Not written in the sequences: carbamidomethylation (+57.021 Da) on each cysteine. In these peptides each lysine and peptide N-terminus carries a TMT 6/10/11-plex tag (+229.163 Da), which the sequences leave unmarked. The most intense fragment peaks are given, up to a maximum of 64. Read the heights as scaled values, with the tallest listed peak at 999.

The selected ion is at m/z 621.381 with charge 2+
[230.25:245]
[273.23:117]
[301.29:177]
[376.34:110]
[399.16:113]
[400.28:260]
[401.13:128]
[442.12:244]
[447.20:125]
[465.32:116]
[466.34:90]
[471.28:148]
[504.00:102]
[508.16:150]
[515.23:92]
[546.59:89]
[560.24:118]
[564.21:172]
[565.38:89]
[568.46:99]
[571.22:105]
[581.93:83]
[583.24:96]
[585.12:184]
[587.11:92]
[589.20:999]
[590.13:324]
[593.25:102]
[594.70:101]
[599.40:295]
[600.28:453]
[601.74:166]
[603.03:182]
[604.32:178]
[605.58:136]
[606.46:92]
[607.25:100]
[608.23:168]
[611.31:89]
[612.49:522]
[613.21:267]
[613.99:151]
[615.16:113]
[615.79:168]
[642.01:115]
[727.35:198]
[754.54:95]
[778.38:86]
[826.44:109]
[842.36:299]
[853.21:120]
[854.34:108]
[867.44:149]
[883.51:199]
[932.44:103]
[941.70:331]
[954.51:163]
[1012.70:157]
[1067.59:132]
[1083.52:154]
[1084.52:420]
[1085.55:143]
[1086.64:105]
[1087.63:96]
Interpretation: AVAQQVGALR 0.99
Theoretical neutral mass: 1240.7455 Da
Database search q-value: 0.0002
Protein match: Tubulin polyglutamylase TTLL6 (PAPYR_2728, A0ABQ8UNX8)
Position in protein: 413-422
Observed mass: 1240.747 Da
Ion assignments: y5 = 515.23 | y8 = 842.36 | y9 = 941.70 | b1 = 301.29 | b2 = 400.28 | b3 = 471.28 | b4 = 599.40 | b5 = 727.35 | b6 = 826.44 | b7 = 883.51 | b8 = 954.51 | b9 = 1067.59 | a1 = 273.23 | precursor-H2O^2 = 612.49

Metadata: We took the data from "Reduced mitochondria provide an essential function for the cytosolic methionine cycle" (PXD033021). Source organism: Paratrimastix pyriformis. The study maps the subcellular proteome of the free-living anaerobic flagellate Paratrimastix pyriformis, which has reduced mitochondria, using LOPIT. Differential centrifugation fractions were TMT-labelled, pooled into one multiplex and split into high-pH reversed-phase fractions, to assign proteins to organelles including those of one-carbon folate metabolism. The sample: material: cells; tmt channels: differential centrifugation subcellular fractions (LOPIT). Peptides were generated by digestion with trypsin. For these measurements the instrument was Orbitrap Fusion and fragmentation was done by CID. The fragment scans are low resolution (about ±0.5 m/z).